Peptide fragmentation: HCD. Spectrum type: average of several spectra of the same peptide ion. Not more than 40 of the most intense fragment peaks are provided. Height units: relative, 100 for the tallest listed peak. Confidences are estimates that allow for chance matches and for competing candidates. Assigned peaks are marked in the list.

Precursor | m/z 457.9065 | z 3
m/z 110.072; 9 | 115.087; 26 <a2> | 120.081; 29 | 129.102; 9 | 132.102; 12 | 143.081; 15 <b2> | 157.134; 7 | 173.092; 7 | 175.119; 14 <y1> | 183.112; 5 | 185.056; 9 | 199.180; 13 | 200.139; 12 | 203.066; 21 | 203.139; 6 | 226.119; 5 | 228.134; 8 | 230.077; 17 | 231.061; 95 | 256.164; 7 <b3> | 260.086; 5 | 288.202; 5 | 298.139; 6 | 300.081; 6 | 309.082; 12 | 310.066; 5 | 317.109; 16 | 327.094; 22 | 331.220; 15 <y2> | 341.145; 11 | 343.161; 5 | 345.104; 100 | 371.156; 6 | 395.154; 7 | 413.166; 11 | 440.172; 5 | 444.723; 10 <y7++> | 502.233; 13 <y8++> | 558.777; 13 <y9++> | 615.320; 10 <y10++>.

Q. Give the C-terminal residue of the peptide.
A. R, arginine.

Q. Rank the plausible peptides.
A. AALIDC[Carboxymethyl]LAPDRR
Estimated confidence: secure

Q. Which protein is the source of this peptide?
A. Outer membrane protein A (ompA, P0A910), residues 318 to 329.